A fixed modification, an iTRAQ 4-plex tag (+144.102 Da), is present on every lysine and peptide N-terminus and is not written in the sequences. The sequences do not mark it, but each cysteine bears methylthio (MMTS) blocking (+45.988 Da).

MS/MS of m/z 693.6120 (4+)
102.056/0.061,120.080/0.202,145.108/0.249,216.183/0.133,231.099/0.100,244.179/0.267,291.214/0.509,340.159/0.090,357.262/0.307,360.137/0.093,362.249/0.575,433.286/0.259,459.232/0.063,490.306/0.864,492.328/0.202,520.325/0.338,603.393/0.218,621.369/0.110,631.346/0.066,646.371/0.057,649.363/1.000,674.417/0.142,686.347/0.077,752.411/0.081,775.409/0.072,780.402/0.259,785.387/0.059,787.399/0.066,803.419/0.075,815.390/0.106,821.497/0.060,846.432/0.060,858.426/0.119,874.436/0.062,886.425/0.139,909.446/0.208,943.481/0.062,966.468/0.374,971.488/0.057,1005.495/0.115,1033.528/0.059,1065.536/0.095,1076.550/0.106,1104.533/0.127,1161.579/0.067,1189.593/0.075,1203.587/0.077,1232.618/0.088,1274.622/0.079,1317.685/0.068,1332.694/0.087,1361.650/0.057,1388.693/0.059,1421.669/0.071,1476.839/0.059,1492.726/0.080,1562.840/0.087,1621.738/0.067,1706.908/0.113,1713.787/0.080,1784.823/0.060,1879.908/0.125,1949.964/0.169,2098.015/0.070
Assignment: VLYEMEGVTEEVAREAFALGAAK
Assignment confidence: firm
Close rivals: nothing close
Modifications: only the fixed ones | Elemental formula: C118[13C]6H199N29[15N]2O38S | Theoretical neutral mass: 2770.4455 Da | Error: -9.6 ppm | Bonds covered: 17 of 22 | Source protein: Large ribosomal subunit protein uL16 (rplP, B5ELY6) | Organism: Acidithiobacillus ferrooxidans | Neutral mass: 2770.419 Da
Identified fragments: 102.056 imm E, 120.080 imm F, 145.108 tag ion, 216.183 a1, 244.179 b1, 291.214 y1, 357.262 b2, 360.137 internal TEE, 362.249 y2, 433.286 y3, 490.306 y4, 492.328 a3, 520.325 b3, 603.393 y5, 621.369 a4, 631.346 b4-H2O, 649.363 b4, 752.411 a5, 780.402 b5, 821.497 y7, 909.446 b6, 966.468 b7, 1065.536 b8, 1161.579 b20-NH3++, 1232.618 b22-NH3++, 1476.839 y13, 1706.908 y15, 1879.908 b15, 2098.015 b17

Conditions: Sample source (organism): Acidithiobacillus ferrooxidans ATCC 53993. Conditions of this sample: strain: ATCC 53993; material: cells; itraq mix: control (114), adapted to 100 mM CdSO4 (115), 60 min shock in 75 mM CdSO4 (116). The protease used was trypsin. The instrument in this experiment was TripleTOF 5600.